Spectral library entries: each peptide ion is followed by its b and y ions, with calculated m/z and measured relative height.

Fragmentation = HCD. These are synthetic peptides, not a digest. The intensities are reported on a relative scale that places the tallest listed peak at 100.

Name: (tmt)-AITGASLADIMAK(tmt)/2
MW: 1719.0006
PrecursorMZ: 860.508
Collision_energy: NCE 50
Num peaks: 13
301.207 100 b1
376.276 17 y1
414.291 32 b2
447.313 10 y2
515.339 19 b3
572.361 27 b4
578.353 5 y3
643.398 18 b5
691.437 3 y4
730.430 15 b6
843.514 2 b7
914.551 3 b8
1029.578 5 b9

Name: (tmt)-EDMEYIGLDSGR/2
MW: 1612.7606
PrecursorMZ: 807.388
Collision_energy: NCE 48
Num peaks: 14
175.119 56 y1
232.140 10 y2
319.172 85 y3
359.213 29 b1
434.199 5 y4
474.240 100 b2
604.305 6 y6
605.280 33 b3
717.389 3 y7
734.323 61 b4
880.452 3 y8
897.386 12 b5
1067.492 2 b7
1140.535 2 y10

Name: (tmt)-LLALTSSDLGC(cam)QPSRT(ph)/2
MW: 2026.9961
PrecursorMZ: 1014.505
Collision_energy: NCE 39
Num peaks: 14
343.254 100 b1
456.338 75 b2
527.375 61 b3
540.218 4 y4
640.460 32 b4
741.507 17 b5
828.539 7 b6
914.993 10 b15 2+
998.413 5 y8
1030.598 24 b8
1143.682 4 b9
1200.704 5 b10
1360.734 5 b11
1488.793 4 b12

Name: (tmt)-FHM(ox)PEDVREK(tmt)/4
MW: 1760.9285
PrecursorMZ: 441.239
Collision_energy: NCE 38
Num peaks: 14
257.652 30 b2 2+
331.170 6 b3 2+
331.213 2 y3 2+
367.875 6 y7 3+
376.276 6 y1
377.239 29 b1
380.748 100 y4 2+
438.261 8 y5 2+
501.731 1 b6 2+
502.782 7 y6 2+
505.318 6 y2
514.298 29 b2
551.309 36 y7 2+
661.333 1 b3

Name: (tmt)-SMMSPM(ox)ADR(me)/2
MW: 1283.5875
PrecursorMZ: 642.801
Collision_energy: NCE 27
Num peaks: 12
189.135 100 y1
317.202 12 b1
448.243 15 b2
579.283 18 b3
619.287 9 y5
666.315 29 b4
706.319 10 y6
837.359 7 y7
910.403 3 b6
968.400 7 y8
981.440 4 b7
1096.467 41 b8

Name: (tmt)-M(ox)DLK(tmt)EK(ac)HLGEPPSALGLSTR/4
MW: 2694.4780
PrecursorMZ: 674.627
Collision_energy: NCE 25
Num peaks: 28
363.199 2 y3
451.259 4 y9 2+
466.932 12 b7 3+
492.233 2 b2
499.785 100 y10 2+
504.627 15 b8 3+
523.634 7 b9 3+
533.304 11 y5
546.312 4 b5 2+
566.648 66 b10 3+
598.999 31 b11 3+
631.365 5 b6 2+
646.388 3 y6
660.361 5 b13 3+
684.040 7 b14 3+
699.894 14 b7 2+
717.425 3 y7
721.734 6 b15 3+
735.425 4 y18 3+
740.741 4 b16 3+
756.436 6 b8 2+
784.947 5 b9 2+
802.941 3 y15 2+
804.457 5 y8
849.468 73 b10 2+
901.510 14 y9
998.563 25 y10
1184.627 8 y12